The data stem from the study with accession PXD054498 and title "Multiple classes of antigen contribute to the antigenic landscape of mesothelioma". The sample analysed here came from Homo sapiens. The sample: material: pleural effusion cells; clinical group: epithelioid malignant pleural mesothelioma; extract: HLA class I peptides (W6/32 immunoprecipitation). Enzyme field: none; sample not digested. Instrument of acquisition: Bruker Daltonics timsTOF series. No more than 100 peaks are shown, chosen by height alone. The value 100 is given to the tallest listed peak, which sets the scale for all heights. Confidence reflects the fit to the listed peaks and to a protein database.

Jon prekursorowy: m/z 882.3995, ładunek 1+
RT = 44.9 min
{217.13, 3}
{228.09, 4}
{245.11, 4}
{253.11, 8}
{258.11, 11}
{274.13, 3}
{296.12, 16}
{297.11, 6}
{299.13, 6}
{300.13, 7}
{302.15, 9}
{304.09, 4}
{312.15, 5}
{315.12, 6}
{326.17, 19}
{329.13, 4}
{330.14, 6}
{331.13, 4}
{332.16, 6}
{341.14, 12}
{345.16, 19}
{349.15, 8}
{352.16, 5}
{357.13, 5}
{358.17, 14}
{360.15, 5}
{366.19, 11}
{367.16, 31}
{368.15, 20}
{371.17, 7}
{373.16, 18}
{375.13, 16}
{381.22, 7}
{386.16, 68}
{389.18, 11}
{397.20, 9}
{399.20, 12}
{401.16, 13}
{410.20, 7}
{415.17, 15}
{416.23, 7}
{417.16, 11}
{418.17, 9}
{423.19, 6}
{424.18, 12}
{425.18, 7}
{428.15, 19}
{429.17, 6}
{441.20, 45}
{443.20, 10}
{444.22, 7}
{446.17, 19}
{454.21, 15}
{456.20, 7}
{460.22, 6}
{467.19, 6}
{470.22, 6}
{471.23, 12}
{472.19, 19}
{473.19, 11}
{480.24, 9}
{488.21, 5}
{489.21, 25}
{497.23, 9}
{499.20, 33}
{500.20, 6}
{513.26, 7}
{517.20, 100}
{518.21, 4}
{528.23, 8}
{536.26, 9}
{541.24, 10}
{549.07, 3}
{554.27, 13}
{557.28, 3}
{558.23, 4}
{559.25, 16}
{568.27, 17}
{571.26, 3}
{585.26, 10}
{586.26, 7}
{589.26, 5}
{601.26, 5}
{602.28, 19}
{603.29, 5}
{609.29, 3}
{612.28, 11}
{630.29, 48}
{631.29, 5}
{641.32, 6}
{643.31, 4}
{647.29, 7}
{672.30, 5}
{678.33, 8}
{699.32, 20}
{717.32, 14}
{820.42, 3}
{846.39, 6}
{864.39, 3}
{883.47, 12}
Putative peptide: DAAAGMLSF, secure
Modified residues: none; Molecular formula: C38H59N9O13S; Monoisotopic mass: 881.3953 Da; Error: -3.5 ppm; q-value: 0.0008; From protein: Actin-related protein 2/3 complex subunit 1B (ARPC1B, O15143); Residues: 273-281; Taxon: Homo sapiens; Neutral mass: 881.392 Da; Order not fixed by the main ion series: D1-A3
Peaks accounted for:
253.11: y2
258.11: b3
302.15: GML internal
331.13: AAGM internal
332.16: MLS internal
358.17: a5
366.19: y3
368.15: b5-H2O
386.16: b5
389.18: GMLS internal
489.21: a6
497.23: y4
499.20: b6-H2O
500.20: b6-H2O iso1
517.20: b6
518.21: b6 iso1
536.26: y5-H2O
554.27: y5
602.28: a7
603.29: a7 iso1
612.28: b7-H2O
630.29: b7
631.29: b7 iso1
678.33: y7-H2O
699.32: b8-H2O
717.32: b8
864.39: prec-H2O